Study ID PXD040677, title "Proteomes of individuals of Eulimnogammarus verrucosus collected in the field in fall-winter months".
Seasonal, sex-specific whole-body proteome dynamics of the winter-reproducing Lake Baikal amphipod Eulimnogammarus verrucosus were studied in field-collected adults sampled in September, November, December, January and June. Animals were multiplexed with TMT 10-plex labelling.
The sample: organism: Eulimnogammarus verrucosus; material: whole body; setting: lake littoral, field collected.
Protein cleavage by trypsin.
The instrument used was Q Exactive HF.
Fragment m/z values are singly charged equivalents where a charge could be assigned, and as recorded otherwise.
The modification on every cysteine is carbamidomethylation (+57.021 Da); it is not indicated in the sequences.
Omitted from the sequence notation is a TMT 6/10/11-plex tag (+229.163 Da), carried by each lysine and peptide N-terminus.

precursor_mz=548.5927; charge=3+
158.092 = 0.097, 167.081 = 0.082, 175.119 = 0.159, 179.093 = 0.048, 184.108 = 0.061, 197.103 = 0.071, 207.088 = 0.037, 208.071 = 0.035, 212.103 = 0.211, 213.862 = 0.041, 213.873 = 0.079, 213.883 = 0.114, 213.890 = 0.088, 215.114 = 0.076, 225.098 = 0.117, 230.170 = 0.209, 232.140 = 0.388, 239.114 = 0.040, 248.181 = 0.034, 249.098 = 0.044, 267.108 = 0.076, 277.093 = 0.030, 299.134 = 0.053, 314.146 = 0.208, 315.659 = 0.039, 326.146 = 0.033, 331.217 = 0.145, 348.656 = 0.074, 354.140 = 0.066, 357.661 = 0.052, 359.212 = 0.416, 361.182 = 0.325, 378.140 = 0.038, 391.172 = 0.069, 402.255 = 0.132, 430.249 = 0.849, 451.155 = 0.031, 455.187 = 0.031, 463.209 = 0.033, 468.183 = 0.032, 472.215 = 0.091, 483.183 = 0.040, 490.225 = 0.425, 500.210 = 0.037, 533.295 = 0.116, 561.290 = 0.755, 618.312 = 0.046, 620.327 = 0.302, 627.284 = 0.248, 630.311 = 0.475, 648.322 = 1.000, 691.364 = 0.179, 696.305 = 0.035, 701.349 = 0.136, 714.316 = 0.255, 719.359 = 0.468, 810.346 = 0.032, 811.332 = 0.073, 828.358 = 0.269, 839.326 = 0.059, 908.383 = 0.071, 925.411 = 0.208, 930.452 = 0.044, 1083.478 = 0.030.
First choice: EAMSAPDSHEQGR
Estimated confidence: good, 95%
Close rivals: n/a
Mods: only the fixed ones
Calculated monoisotopic mass: 1642.7572 Da
Precursor mass error: -0.6 ppm
Bonds covered: 8 of 12
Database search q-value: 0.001
Assignments:
- y1-NH3, 158.09
- y1, 175.12
- int. SH-CO, 197.10
- int. SH-H2O, 207.09
- y2-NH3, 215.11
- int. SH, 225.10
- intact tag, 230.17
- y2, 232.14
- int. HE-CO, 239.11
- int. HE-H2O, 249.10
- int. HE, 267.11
- a1, 331.22
- y6-NH3++, 348.66
- int. SHE, 354.14
- b1, 359.21
- a2, 402.26
- b2, 430.25
- y8++, 463.21
- y4-NH3, 472.22
- a3, 533.30
- b3, 561.29
- a4, 620.33
- b4-H2O, 630.31
- b4, 648.32
- a5, 691.36
- y6-NH3, 696.31
- b5-H2O, 701.35
- b5, 719.36
- y7-H2O, 810.35
- y7-NH3, 811.33
- y7, 828.36
- y8-NH3, 908.38
- y8, 925.41
- y10, 1083.48